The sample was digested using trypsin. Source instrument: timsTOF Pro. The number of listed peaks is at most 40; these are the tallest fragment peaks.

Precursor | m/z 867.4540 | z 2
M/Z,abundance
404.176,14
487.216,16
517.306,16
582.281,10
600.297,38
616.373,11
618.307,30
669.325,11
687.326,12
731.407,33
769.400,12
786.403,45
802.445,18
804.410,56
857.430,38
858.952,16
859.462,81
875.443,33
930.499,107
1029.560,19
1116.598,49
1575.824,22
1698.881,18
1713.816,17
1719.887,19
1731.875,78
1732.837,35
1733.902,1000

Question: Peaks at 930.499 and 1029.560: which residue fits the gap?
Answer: They sit 99.061 apart, and that matches valine (V) (residue mass 99.068).

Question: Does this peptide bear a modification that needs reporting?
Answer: None.

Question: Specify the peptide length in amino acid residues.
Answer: 18 amino acid residues.

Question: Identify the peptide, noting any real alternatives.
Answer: TGSGTTLSVAGADVQTLR
Confidence: 0.99

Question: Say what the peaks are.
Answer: 404.176 (b5), 487.216 (b6-H2O), 517.306 (y4), 600.297 (b7-H2O), 616.373 (y5), 618.307 (b7), 687.326 (b8-H2O), 731.407 (y6), 786.403 (b9-H2O), 802.445 (y7), 804.410 (b9), 857.430 (b10-H2O), 858.952 (precursor-NH3(2+)), 859.462 (y8), 875.443 (b10), 930.499 (y9), 1029.560 (y10), 1116.598 (y11), 1575.824 (y16), 1733.902 (precursor)

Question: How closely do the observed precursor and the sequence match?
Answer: The deviation from the calculated m/z of 867.4550 is -1.2 ppm.

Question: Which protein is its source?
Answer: Sulfhydryl oxidase (QSOX1, F1MM32), residues 131 to 148.

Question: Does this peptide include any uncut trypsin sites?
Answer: Zero missed sites.